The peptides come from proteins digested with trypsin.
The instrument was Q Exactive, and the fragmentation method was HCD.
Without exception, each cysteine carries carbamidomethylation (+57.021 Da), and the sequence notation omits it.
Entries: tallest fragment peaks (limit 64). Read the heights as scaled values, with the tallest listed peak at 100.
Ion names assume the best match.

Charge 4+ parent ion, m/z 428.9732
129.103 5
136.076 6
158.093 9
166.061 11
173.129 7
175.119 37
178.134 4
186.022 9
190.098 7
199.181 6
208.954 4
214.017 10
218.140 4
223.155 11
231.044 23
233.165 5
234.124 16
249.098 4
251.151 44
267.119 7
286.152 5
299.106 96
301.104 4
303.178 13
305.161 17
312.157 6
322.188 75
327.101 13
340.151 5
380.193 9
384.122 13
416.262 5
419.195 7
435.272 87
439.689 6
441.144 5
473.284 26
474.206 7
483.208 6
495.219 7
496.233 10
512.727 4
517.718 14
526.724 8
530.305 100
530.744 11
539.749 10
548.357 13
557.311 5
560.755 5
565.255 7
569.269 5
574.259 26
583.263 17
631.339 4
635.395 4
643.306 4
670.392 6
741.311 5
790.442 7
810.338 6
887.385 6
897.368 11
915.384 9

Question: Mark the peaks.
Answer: y1 +R = 175.119 | y2 +F = 322.188 | y3 +I = 435.272 | y3^2 = 218.140 | y4 +L = 548.357 | y5 +S = 635.395 | b2 +LH = 251.151 | b3 +E = 380.193 | b4 +D = 495.219 | b7^2 +ERG = 419.195 | b9^2 +PG = 496.233 | b10^2 +S = 539.749 | b11^2 +S = 583.263 | y1-NH3 = 158.093 | y2-NH3 = 305.161 | b10-H2O^2 = 530.744 | b11-H2O^2 = 574.259 | a2 = 223.155 | internal ER = 286.152

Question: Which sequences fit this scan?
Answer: LHEDERGPGSSLIFR [0.99]